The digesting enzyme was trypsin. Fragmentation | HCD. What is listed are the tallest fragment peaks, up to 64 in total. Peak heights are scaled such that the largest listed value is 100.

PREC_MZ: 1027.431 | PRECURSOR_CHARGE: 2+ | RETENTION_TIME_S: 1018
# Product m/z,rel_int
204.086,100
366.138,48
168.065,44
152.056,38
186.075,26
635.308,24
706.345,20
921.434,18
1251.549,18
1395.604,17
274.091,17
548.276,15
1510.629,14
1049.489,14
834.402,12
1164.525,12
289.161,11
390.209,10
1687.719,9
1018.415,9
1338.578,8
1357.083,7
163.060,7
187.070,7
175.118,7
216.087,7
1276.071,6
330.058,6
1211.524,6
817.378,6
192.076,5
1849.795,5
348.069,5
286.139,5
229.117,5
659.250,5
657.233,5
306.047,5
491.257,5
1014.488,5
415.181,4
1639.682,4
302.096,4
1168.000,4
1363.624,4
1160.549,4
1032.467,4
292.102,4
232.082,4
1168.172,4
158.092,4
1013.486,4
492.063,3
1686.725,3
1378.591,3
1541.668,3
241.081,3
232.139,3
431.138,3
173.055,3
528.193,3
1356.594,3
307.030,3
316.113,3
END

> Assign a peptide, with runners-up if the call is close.
LDGEEDGSSDQSQASGTTGGR
Estimated probability: 99%

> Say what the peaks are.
[(635.308, "y7"), (706.345, "y8"), (921.434, "y10"), (1251.549, "y13"), (1395.604, "y15"), (548.276, "y6"), (1510.629, "y16"), (1049.489, "y11"), (834.402, "y9"), (1164.525, "y12"), (289.161, "y3"), (390.209, "y4"), (1018.415, "precursor-18^2"), (1338.578, "y14"), (175.118, "y1"), (817.378, "y9-17"), (286.139, "b3"), (229.117, "b2"), (659.250, "b6"), (491.257, "y5"), (415.181, "b4"), (1639.682, "y17"), (302.096, "int(DGE)"), (1032.467, "y11-17"), (158.092, "y1-17"), (232.139, "y2"), (431.138, "int(DGEE)"), (316.113, "int(GEE)")]

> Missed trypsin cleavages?
No, none.

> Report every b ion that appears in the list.
b2, b3, b4 and b6.

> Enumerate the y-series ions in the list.
y1, y2, y3, y4, y5, y6, y7, y8, y9, y10, y11, y12, y13, y14, y15, y16 and y17.

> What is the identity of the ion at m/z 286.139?
The m/z 286.139 peak is b3, meaning the first 3 residues (LDG), charge 1+.